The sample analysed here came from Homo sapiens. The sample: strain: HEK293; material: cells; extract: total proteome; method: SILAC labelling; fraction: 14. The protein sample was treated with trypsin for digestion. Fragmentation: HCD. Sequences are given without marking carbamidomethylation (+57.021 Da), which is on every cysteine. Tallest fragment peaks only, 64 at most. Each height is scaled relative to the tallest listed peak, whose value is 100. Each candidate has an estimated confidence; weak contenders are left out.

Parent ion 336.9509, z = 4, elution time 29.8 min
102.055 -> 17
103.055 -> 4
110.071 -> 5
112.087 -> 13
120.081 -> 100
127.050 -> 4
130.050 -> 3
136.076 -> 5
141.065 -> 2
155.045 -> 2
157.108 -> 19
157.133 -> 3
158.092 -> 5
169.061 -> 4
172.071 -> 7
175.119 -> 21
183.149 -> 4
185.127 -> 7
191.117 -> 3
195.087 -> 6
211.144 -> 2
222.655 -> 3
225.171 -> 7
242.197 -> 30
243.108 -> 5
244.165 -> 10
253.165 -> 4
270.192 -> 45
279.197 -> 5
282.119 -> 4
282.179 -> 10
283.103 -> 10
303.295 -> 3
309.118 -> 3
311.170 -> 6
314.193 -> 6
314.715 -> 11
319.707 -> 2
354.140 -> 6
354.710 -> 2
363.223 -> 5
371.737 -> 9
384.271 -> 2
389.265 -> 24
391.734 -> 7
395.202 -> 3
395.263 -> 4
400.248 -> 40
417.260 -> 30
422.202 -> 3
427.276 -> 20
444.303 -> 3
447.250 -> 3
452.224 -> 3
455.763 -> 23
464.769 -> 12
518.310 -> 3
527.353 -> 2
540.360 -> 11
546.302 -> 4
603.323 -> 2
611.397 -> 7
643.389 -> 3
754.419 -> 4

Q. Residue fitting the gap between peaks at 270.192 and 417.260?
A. The match is phenylalanine (F): gap 147.068, residue mass 147.068.

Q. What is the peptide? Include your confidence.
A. RLFEGNALLRR [99%]

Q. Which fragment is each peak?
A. 120.08 immonium F, 270.19 b(2)+, 400.25 y(7)++, 242.20 a(2)+, 417.26 b(3)+, 389.27 a(3)+, 455.76 y(8)-H2O++, 175.12 y(1)+, 427.28 y(3)-NH3+, 157.11 y(1)-H2O+, 102.06 immonium E, 112.09 immonium R-NH3, 464.77 y(8)++, 314.72 y(5)++, 540.36 y(4)-NH3+, 371.74 y(6)++, 185.13 int. AL, 172.07 int. GN, 611.40 y(5)-NH3+, 391.73 y(7)-NH3++, 314.19 y(2)-NH3+, 363.22 y(6)-NH3++, 279.20 y(4)++, 158.09 y(1)-NH3+, 243.11 int. GNA, 253.17 b(2)-NH3+, 546.30 b(4)+, 222.66 y(3)++, 157.13 int. AL-CO, 518.31 a(4)+, 444.30 y(3)+, 603.32 b(5)+

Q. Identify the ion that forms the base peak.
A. The peak at m/z 120.081 belongs to immonium F, i.e. the immonium ion of phenylalanine.

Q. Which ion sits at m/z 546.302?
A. m/z 546.302 is assigned as b(4)+, that is, the first 4 residues (RLFE), charge 1+.